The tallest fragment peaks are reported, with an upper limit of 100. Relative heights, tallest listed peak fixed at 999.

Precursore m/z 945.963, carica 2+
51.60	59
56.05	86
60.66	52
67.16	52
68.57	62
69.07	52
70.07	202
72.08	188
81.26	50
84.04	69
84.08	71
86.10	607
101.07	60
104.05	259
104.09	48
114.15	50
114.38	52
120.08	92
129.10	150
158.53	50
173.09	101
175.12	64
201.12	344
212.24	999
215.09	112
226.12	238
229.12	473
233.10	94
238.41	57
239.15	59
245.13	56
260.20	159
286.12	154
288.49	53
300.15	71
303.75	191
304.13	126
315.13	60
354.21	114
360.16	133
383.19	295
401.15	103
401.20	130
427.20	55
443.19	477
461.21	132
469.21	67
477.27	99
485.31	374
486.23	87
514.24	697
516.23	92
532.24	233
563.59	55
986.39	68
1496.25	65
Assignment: DIMTAIPGDEDTFPQKL - good, 90%
Modified residues: none
Elemental formula: C83H131N19O29S
Calculated monoisotopic mass: 1889.9081 Da
Intensity explained: 63%
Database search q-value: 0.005
From protein: LytR-Cps2A-Psr (LCP) family (Peptidoglyca n teichoic acid transferase) (Cps2a) (FTRO_0041500, A0A3F3H9F5)
Protein's organism: Fructobacillus tropaeoli
Annotation:
70.07	Imm-P
84.04	Imm-E-18
84.08	Imm-K-17
86.10	Imm-L/I
101.07	Imm-Q
104.05	Imm-M
120.08	Imm-F
173.09	int TA
201.12	a(2)
215.09	int MT-18
226.12	int PQ
229.12	b(2)
233.10	int MT
245.13	int IM
260.20	y(2)
286.12	int MTA-18
304.13	int MTA
354.21	int PQK
360.16	b(3)
383.19	int IPGD
443.19	b(4)-18
461.21	b(4)
485.31	y(4)
514.24	b(5)-18
532.24	b(5)

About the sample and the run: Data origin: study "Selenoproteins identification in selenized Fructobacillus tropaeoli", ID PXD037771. Biological source: Fructobacillus tropaeoli. Conditions of this sample: strain: CRL 2034; material: cell-free extract; medium: MRSf; time: 24 h growth; extract: size-exclusion chromatography selenium peak fraction, trypsin digest. Digestion enzyme: trypsin. The peptide ions were fragmented by HCD; the mass spectrometer was Q Exactive HF.